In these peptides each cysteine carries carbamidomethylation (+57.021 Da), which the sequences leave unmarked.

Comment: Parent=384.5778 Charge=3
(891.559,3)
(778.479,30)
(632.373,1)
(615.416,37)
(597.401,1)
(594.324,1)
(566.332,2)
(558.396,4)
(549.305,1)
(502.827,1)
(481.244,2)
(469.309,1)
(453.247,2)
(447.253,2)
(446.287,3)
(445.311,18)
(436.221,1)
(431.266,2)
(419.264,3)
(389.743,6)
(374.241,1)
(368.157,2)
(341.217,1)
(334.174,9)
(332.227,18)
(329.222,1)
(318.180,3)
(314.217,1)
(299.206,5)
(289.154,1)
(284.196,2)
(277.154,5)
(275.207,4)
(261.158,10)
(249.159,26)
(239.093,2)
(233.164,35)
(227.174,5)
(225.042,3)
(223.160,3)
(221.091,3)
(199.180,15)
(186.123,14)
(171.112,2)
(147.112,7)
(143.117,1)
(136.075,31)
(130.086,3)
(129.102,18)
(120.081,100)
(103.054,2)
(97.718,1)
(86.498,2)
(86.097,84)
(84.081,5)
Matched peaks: imm. F at 120.08 | imm. L/I at 86.10 | y6 at 615.42 | a2 at 233.16 | imm. Y at 136.08 | y7 at 778.48 | int. LY-CO at 249.16 | y1-H2O at 129.10 | y4 at 445.31 | y3 at 332.23 | int. LL-CO at 199.18 | int. GK at 186.12 | b2 at 261.16 | int. LYG at 334.17 | y1 at 147.11 | y7++ at 389.74 | imm. K-NH3 at 84.08 | int. LY at 277.15 | int. LL at 227.17 | int. LGK at 299.21 | y5 at 558.40 | y2 at 275.21 | int. YG at 221.09 | y1-NH3 at 130.09 | y8 at 891.56 | y4++ at 223.16 | y8++ at 446.29 | int. GLL at 284.20 | a5 at 566.33 | int. GL at 171.11 | b3 at 374.24 | int. GLLG at 341.22 | int. GL-CO at 143.12 | y3-H2O at 314.22 | b5 at 594.32 | y9++ at 502.83
Best hit: FLLYGLLGKK
Conf.: very strong, 99%
PTMs: none; Molecular formula: C58H94N12O12; Theoretical neutral mass: 1150.7114 Da; Explained intensity: 94%; Measured neutral mass: 1150.712 Da; Residues whose order the peaks leave open: none

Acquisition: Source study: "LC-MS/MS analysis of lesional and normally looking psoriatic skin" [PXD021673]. Sample: Homo sapiens. Experimental condition: material: healthy skin; clinical group: healthy volunteer. The proteins were cleaved with trypsin. Precursors were fragmented using HCD; instrument: Q Exactive.